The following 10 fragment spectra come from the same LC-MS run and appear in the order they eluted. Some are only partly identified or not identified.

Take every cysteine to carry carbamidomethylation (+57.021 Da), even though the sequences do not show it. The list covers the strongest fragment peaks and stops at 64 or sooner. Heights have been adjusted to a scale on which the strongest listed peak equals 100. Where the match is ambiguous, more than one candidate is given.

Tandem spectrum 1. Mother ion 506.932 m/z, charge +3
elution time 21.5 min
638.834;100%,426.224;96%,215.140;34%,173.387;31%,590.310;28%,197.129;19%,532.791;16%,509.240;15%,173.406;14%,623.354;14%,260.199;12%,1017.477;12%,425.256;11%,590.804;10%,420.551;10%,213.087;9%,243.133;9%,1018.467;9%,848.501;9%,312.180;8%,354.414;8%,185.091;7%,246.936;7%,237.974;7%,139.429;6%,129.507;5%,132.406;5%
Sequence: ELPDQ(deam)SPKPHEIK (95%)
Cleavages seen: 6 of 12
Peak assignments: int(PD) 213.087, a2 215.140, b2 243.133, y2 260.199, y5²⁺ 312.180, y11³⁺ 426.224, y9²⁺ 532.791, y10²⁺ 590.310, y5 623.354, y11²⁺ 638.834, y7 848.501

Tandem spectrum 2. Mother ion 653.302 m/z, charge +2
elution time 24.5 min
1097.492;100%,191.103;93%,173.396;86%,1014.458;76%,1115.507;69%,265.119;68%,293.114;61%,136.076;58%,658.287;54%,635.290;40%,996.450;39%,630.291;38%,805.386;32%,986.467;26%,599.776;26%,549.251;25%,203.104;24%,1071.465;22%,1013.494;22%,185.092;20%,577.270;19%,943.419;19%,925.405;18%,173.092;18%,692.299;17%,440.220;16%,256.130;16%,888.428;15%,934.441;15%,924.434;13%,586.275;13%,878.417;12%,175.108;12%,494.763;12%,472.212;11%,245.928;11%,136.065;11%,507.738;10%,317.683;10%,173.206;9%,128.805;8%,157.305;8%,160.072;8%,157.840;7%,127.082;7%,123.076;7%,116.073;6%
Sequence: YEIDHPTSATTA (80%); something else (20%)
Peak assignments: Imm-Y 136.076, y2-H2O 173.092, int(TT-CO) 175.108, int(TT-H2O) 185.092, y2 191.103, int(TT) 203.104, a2 265.119, b2 293.114, b8²⁺ 472.212, b9²⁺ 507.738, b10-H2O²⁺ 549.251, b11-H2O²⁺ 599.776, a5 630.291, b5 658.287, b8-H2O 925.405, b8 943.419, a9 986.467, b9-H2O 996.450, y10 1013.494, b9 1014.458, b10-H2O 1097.492, b10 1115.507

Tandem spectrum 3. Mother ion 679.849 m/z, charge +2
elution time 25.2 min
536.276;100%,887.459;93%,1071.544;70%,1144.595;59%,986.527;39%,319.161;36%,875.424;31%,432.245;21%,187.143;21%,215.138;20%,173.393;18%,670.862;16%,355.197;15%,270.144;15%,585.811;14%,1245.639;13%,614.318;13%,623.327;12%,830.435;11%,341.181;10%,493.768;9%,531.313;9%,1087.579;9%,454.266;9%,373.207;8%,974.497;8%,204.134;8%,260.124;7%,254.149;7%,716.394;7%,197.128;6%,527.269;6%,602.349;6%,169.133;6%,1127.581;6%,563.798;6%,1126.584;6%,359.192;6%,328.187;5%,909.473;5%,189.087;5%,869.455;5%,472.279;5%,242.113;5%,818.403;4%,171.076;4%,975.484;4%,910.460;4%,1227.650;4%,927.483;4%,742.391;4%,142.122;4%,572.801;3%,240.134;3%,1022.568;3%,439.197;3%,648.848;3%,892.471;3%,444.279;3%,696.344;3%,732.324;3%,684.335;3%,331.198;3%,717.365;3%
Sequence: STVPVGTNQ(deam)AIDR (55%); STVPVGTN(deam)QAIDR (40%)
Peak assignments (top candidate): b2-H2O 171.076, b2 189.087, int(PVG) 254.149, b3-H2O 270.144, int(PVGT) 355.197, y10-H2O²⁺ 527.269, y10²⁺ 536.276, y11²⁺ 585.811, y7 818.403, y8 875.424, y9 974.497, y10 1071.544

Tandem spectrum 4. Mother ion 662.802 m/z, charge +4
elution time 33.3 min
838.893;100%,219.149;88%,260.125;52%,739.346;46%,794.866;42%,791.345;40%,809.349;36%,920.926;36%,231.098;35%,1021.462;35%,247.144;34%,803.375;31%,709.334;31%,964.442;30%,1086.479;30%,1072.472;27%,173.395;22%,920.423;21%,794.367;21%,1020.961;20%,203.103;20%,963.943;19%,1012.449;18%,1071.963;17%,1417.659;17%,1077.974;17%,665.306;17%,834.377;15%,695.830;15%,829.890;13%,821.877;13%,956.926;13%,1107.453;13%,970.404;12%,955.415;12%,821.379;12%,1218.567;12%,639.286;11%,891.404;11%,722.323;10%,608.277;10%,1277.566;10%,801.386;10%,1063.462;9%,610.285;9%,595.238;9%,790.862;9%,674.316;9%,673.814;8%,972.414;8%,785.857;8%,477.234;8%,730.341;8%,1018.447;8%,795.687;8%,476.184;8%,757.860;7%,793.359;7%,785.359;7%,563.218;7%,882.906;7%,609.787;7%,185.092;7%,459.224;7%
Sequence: FVTEMNSYAQSLGLHHTHYGDPSG (99%)
Cleavages seen: 15 of 23 | Cleavage: one end was not made by the enzyme
Peak assignments: int(PS) 185.092, int(TE-CO) 203.103, a2 219.149, int(TE) 231.098, b2 247.144, y3 260.125, b4-H2O 459.224, int(TEMN) 476.184, b4 477.234, y6 595.238, b5 608.277, y12²⁺ 639.286, y13²⁺ 695.830, b6 722.323, y14-H2O²⁺ 730.341, y14²⁺ 739.346, b7-H2O 791.345, y15-H2O²⁺ 794.367, y15-NH3²⁺ 794.866, y15²⁺ 803.375, b7 809.349, y16-H2O²⁺ 829.890, y23³⁺ 834.377, y16²⁺ 838.893, y17²⁺ 920.423, y17²⁺+i 920.926, y18²⁺ 963.943, y18²⁺+i 964.442, y9 970.404, b8 972.414, y19-NH3²⁺ 1012.449, y19²⁺ 1020.961, y19²⁺+i 1021.462, y20-NH3²⁺ 1077.974, y20²⁺ 1086.479, y10 1107.453, y12 1277.566

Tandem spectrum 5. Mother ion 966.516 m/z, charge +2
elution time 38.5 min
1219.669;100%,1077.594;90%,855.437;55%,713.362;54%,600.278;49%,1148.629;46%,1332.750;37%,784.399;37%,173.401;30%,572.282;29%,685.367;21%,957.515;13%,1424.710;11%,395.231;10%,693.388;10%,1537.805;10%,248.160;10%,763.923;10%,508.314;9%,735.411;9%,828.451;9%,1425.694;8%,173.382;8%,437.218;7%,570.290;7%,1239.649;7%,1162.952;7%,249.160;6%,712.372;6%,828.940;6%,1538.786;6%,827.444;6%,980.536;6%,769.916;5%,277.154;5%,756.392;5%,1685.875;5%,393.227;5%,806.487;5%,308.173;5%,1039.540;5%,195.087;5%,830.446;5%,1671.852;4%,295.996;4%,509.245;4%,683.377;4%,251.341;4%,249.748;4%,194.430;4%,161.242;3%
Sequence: YLQ(deam)GHIAAPSSLGQLFTK (99%)
Cleavages seen: 13 of 17
Peak assignments: int(GH) 195.087, y2 248.160, a2 249.160, b2 277.154, int(GHI) 308.173, int(HIAA) 393.227, y3 395.231, int(LQ(deam)GH) 437.218, y4 508.314, int(PSSLGQ) 570.290, a5 572.282, b5 600.278, a6 685.367, y6 693.388, b6 713.362, y14²⁺ 735.411, y15²⁺ 763.923, b7 784.399, y7 806.487, a8 827.444, y16²⁺ 828.451, b8 855.437, precursor-H2O²⁺ 957.515, y9 980.536, y10 1077.594, y11 1148.629, y12 1219.669, b12 1239.649, y13 1332.750, b14 1424.710, b15 1537.805

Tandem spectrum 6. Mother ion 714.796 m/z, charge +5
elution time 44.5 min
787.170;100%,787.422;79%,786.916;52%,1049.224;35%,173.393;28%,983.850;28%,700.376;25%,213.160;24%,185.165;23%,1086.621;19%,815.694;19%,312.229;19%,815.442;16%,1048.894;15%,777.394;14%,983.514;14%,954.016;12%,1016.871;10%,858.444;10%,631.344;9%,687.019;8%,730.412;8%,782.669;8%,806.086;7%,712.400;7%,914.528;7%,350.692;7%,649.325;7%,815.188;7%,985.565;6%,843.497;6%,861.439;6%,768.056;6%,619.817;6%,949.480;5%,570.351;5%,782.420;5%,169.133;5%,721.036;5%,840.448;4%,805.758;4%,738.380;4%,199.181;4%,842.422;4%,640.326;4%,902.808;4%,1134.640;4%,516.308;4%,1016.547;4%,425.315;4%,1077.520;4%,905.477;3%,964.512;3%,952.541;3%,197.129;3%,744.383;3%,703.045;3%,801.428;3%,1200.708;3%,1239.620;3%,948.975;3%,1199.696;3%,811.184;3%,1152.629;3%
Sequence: VLVIPVGSVEQHGPHLPIGTDSHITAALVDELVR with an M+1 precursor (98%)
Cleavages seen: 17 of 33
Peak assignments: a2 185.165, b2 213.160, b3 312.229, b4 425.315, y4 516.308, y5 631.344, y13²⁺ 712.400, y6 730.412, y16-NH3²⁺ 840.448, y7 843.497, y17²⁺ 905.477, y8 914.528, y18²⁺ 954.016, y27³⁺ 964.512, y28³⁺ 983.514, y28³⁺+i 983.850, y9 985.565, y29³⁺ 1016.547, y30³⁺ 1048.894, y30³⁺+i 1049.224, y10 1086.621, y11 1199.696, y11+i 1200.708

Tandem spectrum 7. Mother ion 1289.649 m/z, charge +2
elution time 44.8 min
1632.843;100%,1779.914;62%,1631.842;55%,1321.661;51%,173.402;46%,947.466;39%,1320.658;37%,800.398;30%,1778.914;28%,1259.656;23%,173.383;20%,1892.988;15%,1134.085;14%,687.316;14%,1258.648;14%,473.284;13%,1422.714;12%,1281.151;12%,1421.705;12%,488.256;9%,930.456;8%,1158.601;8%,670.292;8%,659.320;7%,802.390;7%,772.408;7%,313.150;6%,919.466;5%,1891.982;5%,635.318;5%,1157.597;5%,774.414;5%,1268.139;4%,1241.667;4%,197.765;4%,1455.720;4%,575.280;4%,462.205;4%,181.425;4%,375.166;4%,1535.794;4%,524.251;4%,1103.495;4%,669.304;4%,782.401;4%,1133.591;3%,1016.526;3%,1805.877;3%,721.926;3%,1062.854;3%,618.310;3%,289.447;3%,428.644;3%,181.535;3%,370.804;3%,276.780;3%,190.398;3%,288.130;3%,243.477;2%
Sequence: PGASPNYIFPLTPSTNFSVDNLAR (90%)
Cleavages seen: 9 of 23 | Cleavage: one end was not made by the enzyme
Peak assignments: b4 313.150, int(PNY) 375.166, y4 473.284, b6 524.251, int(PNYIF) 635.318, a7 659.320, b7-H2O 669.304, b7-NH3 670.292, b7 687.316, y7 774.414, b8 800.398, a9 919.466, b9 947.466, y20²⁺ 1133.591, b11 1157.597, b12 1258.648, precursor-NH3²⁺ 1281.151, y12 1320.658, y12+i 1321.661, y13 1421.705, y13+i 1422.714, y15 1631.842, y15+i 1632.843, y16 1778.914, y17 1891.982

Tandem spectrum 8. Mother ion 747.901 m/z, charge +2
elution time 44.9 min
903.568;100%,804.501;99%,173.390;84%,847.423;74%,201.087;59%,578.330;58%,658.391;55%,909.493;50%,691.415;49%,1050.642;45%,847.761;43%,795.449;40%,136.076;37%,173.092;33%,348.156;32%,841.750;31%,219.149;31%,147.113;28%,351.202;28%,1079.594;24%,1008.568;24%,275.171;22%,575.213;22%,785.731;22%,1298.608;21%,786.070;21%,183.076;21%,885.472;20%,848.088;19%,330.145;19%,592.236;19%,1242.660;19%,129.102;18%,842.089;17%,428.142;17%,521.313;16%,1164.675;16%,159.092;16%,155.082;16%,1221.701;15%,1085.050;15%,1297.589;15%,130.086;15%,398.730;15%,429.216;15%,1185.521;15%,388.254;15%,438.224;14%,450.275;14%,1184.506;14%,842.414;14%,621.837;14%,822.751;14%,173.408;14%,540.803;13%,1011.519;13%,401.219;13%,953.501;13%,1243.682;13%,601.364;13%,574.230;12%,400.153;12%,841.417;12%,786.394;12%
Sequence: N(deam)GTGNFVLLGAVGFK (95%)
Cleavages seen: 11 of 14
Peak assignments: y1-H2O 129.102, y1-NH3 130.086, y1 147.113, y3 351.202, b5-NH3 428.142, y4 450.275, y5 521.313, b6-H2O 574.230, b6-NH3 575.213, y6 578.330, b6 592.236, y7 691.415, y8 804.501, y9 903.568, y10 1050.642, y11 1164.675, y12 1221.701

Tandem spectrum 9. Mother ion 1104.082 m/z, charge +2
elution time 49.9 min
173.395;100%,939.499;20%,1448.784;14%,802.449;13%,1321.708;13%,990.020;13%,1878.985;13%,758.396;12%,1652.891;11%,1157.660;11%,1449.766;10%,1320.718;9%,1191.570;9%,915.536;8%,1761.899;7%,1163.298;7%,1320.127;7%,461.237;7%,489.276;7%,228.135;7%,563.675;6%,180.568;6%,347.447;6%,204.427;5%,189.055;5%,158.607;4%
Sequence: VQTPQGFQYELLAEIINSR with an M+1 precursor (99%)
Cleavages seen: 9 of 18
Peak assignments: b2 228.135, y4 489.276, b7 758.396, y7 802.449, y8 915.536, y16²⁺ 939.499, y17²⁺ 990.020, y10 1157.660, y11 1320.718, y12 1448.784, y14 1652.891

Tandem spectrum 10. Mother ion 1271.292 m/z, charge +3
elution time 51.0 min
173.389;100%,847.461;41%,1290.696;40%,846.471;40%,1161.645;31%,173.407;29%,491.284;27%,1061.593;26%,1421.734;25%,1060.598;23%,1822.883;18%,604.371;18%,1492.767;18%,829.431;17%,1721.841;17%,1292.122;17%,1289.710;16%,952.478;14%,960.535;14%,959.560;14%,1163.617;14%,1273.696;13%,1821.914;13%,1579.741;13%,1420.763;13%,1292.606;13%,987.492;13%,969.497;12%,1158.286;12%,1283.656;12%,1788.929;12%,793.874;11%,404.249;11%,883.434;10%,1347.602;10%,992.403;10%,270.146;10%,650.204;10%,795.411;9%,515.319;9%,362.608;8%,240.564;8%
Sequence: SLSVNTNISAIEAYNNLNATN(deam)NAMQ(deam)TTINQLSSGLK (40%); SLSVNTNISAIEAYNNLNATNN(deam)AMQ(deam)TTINQLSSGLK (35%); something else (25%)
Peak assignments (top candidate): b3-H2O 270.146, y4 404.249, y5 491.284, y6 604.371, b8 829.431, y8 846.471, y9 959.560, b10-H2O 969.497, y10 1060.598, y10+i 1061.593, y11 1161.645, b13-NH3 1283.656, y12 1290.696, y24²⁺ 1292.122, y13 1421.734, y14 1492.767, y16 1721.841, y17 1822.883

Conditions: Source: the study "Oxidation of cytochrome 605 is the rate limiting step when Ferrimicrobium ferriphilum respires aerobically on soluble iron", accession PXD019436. organism=Ferrimicrobium acidiphilum DSM 19497. Sample details: run type: fraction series; strain: DSM 19497; material: cells; fraction: basic reverse phase fraction 03. Peptides were produced with trypsin as the protease. Mass spectrometer: Orbitrap Fusion. Fragmentation method: HCD.